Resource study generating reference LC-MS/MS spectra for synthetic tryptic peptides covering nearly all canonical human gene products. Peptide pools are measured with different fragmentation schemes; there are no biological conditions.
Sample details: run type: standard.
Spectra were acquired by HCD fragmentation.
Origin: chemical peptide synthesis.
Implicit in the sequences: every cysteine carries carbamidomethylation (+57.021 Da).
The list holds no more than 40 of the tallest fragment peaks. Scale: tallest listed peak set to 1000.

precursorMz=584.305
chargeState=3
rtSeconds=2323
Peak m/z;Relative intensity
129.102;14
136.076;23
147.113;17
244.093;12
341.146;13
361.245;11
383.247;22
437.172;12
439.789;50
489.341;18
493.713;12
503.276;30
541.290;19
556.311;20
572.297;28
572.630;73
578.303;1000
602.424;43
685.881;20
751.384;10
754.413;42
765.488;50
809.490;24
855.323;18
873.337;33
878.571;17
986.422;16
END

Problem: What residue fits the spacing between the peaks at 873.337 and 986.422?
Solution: The distance between the peaks is 113.085, which fits the residue mass of leucine or isoleucine (L/I), 113.084.

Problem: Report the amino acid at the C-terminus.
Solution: Lysine, K.

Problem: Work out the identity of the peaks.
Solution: parent-H2O^3+ (578.303) | y6 (765.488) | y7^2+ (439.789) | y5 (602.424) | y12^2+ (754.413) | b7 (873.337) | y12^3+ (503.276) | imm. Y (136.076) | y6^2+ (383.247) | y11^2+ (685.881) | y13^3+ (541.290) | y4 (489.341) | b7-H2O (855.323) | y1 (147.113) | y7 (878.571) | b8 (986.422) | y1-H2O (129.102) | b8^2+ (493.713) | b7^2+ (437.172) | b2 (244.093) | y3 (361.245)

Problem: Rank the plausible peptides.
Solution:
  ENHDTFELYIKTLK, probability 99%